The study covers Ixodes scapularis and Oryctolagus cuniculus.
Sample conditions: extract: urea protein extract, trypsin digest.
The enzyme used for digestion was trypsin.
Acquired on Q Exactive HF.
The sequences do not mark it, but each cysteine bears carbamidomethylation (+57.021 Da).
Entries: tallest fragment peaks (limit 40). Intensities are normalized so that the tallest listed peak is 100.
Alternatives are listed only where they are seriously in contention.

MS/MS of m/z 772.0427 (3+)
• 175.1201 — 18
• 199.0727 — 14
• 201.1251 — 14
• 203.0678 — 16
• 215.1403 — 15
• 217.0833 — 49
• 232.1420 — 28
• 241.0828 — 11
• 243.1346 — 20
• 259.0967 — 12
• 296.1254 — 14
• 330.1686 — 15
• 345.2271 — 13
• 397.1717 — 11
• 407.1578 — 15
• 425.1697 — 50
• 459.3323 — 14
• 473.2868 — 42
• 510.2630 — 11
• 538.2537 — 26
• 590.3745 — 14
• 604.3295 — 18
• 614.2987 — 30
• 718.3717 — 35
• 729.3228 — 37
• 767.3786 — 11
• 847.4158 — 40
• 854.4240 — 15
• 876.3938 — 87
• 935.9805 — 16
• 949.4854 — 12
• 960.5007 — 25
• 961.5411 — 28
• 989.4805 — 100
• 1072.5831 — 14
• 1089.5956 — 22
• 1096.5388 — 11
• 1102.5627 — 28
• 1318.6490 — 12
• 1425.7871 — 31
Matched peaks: 175.1201 (y1 +R) | 232.1420 (y2 +G) | 345.2271 (y3 +I) | 473.2868 (y5 +GA) | 604.3295 (y6 +M) | 718.3717 (y7 +N) | 847.4158 (y8 +E) | 960.5007 (y9 +L) | 767.3786 (b7) | 1096.5388 (b10 +SLE) | 949.4854 (b9-H2O) | 330.1686 (int(DLT))
Peptide: TAHQDLTSLEEELENMGAIGR
Probability correct: 99%
Theoretical neutral mass: 2313.0907 Da; Precursor error: +6.7 ppm; Explained intensity: 27%; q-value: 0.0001; Order taken from the database: T1-T7, S8-E10, G17-A18
Likely also present: EPSEILFDEFYR/2 at m/z 772.87, with 614.2987 (y4) | 729.3228 (y5) | 876.3938 (y6) | 989.4805 (y7) | 1102.5627 (y8) | 1318.6490 (y10)